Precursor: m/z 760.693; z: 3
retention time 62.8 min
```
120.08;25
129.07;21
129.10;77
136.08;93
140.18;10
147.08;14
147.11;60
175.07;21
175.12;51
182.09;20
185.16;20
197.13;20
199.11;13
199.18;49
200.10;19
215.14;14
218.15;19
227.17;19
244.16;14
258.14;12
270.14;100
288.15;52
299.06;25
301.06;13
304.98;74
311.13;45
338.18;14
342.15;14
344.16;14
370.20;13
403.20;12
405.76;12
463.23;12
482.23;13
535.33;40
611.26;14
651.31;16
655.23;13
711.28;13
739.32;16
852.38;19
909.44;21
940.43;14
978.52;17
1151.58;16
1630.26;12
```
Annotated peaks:
y1 +K 147.11
y2 +A 218.15
y4 +NM 463.23
y7 +LEM[+15.9949] 852.38
y16^2+ 940.43
b2 +SS 175.07
b3 +L 288.15
y1-H2O 129.10
b3-H2O 270.14
a2 147.08
imm F 120.08
imm Y 136.08
Putative peptide: SSLLGFHTHADYVLEM[+15.9949]NMAK, 90%
Modified residues: oxidation on M16
Theoretical neutral mass: 2279.0715 Da
Intensity explained: 42%
Cleavages seen: 7 of 19
Organism: Mus musculus
Precursor neutral mass: 2279.057 Da
Residues whose order the peaks leave open: G5-V13, L14-M16, N17-M18

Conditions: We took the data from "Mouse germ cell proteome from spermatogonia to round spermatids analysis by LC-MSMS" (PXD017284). The sample under study is from Mus musculus. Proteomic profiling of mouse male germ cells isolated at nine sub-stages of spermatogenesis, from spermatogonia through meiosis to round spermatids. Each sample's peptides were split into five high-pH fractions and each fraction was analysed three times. Conditions of this sample: material: male germ cells; fraction: fraction 4. enzyme=trypsin. The peptide ions were fragmented by HCD; the mass spectrometer was Q Exactive HF.